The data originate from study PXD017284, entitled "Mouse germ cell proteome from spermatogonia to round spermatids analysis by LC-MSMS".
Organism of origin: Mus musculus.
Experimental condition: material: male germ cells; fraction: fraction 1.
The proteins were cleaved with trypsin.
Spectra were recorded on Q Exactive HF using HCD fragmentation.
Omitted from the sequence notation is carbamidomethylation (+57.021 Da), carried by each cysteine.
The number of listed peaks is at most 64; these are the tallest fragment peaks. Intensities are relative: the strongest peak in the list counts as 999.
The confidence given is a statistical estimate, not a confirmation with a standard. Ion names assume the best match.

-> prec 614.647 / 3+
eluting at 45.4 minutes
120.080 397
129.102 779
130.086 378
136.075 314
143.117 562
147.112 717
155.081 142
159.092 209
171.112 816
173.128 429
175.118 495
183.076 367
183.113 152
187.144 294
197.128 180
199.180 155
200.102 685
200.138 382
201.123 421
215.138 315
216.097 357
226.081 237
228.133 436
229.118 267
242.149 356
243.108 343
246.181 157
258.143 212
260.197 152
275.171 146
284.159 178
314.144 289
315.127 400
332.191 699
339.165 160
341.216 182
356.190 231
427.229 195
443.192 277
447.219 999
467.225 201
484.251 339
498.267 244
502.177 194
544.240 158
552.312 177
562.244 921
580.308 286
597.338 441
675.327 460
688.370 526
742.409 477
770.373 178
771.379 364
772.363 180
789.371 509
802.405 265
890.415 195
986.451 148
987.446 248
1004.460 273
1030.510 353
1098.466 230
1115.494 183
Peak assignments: y1 +K (147.112) | y2 +Q (275.171) | y3 +G (332.191) | y4 +N[Deamidated] (447.219) | y5 +D (562.244) | y6 +I (675.327) | y7 +N (789.371) | y8 +T (890.415) | y9 +N (1004.460) | b2 +VA (171.112) | b3 +A (242.149) | b5 +QN (484.251) | b6 +L (597.338) | y1-H2O (129.102) | y1-NH3 (130.086) | y2-NH3 (258.143) | y9-H2O (986.451) | y10-NH3 (1115.494) | b5-NH3 (467.225) | b6-NH3 (580.308) | a2 (143.117) | int AQ (200.102) | int NL-CO (200.138) | int ID-CO (201.123) | int NT (216.097) | int NL (228.133) | int ID (229.118) | int QN (243.108) | int AQN (314.144) | int NLI (341.216) | int QNL (356.190) | int AQNL (427.229)
Ranked matches: {"VAAQNLIQNTNIDN[Deamidated]GQK": "very high"}
Formula: C76H128N24O29 | Bonds covered: 13 of 16 | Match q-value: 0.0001 | From protein: Mediator of RNA polymerase II transcription subunit 29 (Med29, Q9DB91) | Species: Mus musculus | Stretches of unproven order: V1-A2, Q4-N5, I7-Q8